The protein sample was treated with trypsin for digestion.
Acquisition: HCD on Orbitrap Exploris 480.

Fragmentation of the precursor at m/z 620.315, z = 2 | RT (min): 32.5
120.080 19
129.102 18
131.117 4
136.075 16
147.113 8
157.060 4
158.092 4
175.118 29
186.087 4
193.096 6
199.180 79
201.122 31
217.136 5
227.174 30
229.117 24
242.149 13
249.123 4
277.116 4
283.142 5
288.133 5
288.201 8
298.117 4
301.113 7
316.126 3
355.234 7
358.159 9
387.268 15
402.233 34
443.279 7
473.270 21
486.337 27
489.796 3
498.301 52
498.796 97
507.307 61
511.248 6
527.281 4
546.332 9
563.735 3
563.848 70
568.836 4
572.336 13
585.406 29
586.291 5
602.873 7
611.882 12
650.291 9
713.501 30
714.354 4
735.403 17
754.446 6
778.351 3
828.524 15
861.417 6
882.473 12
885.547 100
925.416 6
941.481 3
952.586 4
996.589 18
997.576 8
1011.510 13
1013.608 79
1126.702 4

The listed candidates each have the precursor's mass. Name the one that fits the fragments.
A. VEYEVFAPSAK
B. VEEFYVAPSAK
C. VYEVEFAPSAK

The answer is B. Matched b and y ions by option: 5 for A, 9 for B and 3 for C.

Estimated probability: 0.99
Identified fragments: 120.080 = immonium F, 129.102 = y1-H2O, 136.075 = immonium Y, 147.113 = y1, 201.122 = a2, 229.117 = b2, 358.159 = b3, 402.233 = y4, 473.270 = y5, 572.336 = y6, 650.291 = b5-H2O, 735.403 = y7, 882.473 = y8, 1011.510 = y9